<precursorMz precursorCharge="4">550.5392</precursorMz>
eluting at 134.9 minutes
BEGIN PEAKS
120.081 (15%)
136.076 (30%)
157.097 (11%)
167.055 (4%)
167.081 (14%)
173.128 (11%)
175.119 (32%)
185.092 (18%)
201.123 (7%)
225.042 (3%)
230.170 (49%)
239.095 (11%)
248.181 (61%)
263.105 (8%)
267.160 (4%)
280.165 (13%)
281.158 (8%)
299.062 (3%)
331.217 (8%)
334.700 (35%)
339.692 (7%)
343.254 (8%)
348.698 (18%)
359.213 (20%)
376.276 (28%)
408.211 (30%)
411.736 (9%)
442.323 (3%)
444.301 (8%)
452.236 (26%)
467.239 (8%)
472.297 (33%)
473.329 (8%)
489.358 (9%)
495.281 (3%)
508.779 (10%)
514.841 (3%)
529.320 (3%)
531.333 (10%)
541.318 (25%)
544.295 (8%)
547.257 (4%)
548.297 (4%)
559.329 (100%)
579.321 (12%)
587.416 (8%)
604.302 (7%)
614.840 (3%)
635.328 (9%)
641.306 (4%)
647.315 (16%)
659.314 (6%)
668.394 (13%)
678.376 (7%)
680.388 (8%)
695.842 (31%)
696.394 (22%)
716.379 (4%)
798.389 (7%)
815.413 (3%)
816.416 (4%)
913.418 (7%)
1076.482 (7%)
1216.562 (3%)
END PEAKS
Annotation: 175.119 -> y1, 331.217 -> y2, 815.413 -> y6, 408.211 -> y6(2+), 547.257 -> y8(2+), 647.315 -> y10(2+), 695.842 -> y11(2+), 359.213 -> b1, 472.297 -> b2, 559.329 -> b3, 696.394 -> b4, 348.698 -> b4(2+), 548.297 -> y4-NH3, 635.328 -> y5-NH3, 798.389 -> y6-NH3, 913.418 -> y7-NH3, 1076.482 -> y8-NH3, 541.318 -> b3-H2O, 678.376 -> b4-H2O, 339.692 -> b4-H2O(2+), 444.301 -> a2, 531.333 -> a3, 668.394 -> a4, 157.097 -> internal PS-CO, 167.081 -> internal PS-H2O, 173.128 -> internal LS-CO, 185.092 -> internal PS, 201.123 -> internal LS, 136.076 -> imm. Y, 230.170 -> intact tag
Candidate: (tmt)-ELSHLPSLYDYSAYRR
Posterior probability: 99%
Modified residues: a TMT 6/10/11-plex tag on the N-terminus
Precursor mass error: -2.1 ppm
Explained intensity: 61%
Bonds covered: 10 of 15
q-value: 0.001
Source protein: Complement component C7 (C7, P10643)
Protein's organism: Homo sapiens
Precursor neutral mass: 2198.128 Da
Order not fixed by the main ion series: S7-L8, Y9-D10, Y11-Y14

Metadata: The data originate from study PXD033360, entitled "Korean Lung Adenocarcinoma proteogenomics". This sample is of Homo sapiens origin. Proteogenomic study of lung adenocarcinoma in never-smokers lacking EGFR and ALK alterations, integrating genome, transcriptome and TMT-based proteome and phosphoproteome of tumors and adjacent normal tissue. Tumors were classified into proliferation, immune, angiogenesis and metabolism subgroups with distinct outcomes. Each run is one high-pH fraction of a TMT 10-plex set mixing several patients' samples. Conditions of this sample: material: lung tissue; clinical group: never-smoker lung adenocarcinoma without EGFR or ALK alteration; extract: tryptic peptides, high-pH reversed-phase fraction, global proteome; fraction: 3. Proteins were proteolysed with trypsin. Spectra were acquired by HCD fragmentation; the instrument was Q Exactive.